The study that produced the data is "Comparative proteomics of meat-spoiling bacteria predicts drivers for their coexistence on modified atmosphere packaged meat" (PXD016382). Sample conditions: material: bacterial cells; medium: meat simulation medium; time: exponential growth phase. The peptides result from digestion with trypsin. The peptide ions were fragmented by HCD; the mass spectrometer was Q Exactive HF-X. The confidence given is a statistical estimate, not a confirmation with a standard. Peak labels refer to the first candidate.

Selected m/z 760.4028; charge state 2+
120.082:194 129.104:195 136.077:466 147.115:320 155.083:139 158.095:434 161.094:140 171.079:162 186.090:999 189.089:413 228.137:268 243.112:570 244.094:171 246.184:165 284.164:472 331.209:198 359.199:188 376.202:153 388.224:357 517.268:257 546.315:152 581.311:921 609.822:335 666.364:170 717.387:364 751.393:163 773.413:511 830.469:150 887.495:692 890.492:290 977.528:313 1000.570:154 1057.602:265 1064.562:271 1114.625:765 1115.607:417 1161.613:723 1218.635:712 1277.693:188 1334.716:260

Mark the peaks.
147.115 y1 +K
246.184 y2 +V
890.492 y8
977.528 y9 +S
1064.562 y10 +S
1161.613 y11 +P
581.311 y11^2+
1218.635 y12 +G
609.822 y12^2+
666.364 y13^2+ +L
189.089 b2 +ST
359.199 b4 +LG
129.104 y1-18
171.079 b2-18
284.164 b3-18
161.094 a2
155.083 internal GP

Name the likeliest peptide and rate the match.
STLGPSSSDVETIVK, 0.99

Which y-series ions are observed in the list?
y1, y2, y8, y9, y10, y11, y12 and y13.

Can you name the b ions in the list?
b2 and b4.